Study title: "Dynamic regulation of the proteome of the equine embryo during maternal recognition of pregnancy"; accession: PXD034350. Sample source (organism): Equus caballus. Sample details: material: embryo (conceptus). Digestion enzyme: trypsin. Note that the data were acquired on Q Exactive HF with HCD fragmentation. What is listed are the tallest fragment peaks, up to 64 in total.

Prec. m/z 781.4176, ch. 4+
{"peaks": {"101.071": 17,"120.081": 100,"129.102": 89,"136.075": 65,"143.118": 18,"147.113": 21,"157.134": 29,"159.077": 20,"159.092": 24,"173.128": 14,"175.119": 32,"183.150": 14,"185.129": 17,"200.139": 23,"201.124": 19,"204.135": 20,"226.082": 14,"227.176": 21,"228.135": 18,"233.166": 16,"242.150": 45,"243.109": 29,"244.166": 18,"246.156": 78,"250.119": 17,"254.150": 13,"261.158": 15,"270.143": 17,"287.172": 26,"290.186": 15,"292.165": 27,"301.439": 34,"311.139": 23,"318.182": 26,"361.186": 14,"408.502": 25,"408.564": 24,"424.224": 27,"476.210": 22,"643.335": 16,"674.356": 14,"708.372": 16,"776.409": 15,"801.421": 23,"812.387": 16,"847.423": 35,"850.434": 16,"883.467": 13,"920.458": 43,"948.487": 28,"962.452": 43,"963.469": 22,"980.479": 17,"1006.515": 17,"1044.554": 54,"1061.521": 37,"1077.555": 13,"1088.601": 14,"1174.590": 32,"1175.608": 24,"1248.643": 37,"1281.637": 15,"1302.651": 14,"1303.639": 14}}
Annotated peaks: 101.071 [Imm-Q]; 120.081 [Imm-F]; 136.075 [Imm-Y]; 157.134 [a2]; 175.119 [y1]; 185.129 [b2]; 246.156 [y2]; 318.182 [int(FAV)]; 361.186 [y3]; 424.224 [y8 2+]; 476.210 [y4]; 708.372 [y13 2+]; 847.423 [y8]; 962.452 [y9]; 1044.554 [y19 2+]; 1061.521 [y10]; 1174.590 [y11]; 1302.651 [y12]
Best candidate: LANQFAVYKPVTDLFLQLVDSGKVDDAR
Estimated confidence: probable
Calculated monoisotopic mass: 3121.6448 Da; Error: -1.1 ppm; Cleavages seen: 12 of 27; Protein: Leucine-rich PPR motif-containing protein, mitochondrial (LRPPRC, F6YN63); Protein positions: 1229-1256; Protein's organism: Equus caballus; Residues whose order the peaks leave open: L1-A2, N3-K9, P10-F15, S21-V24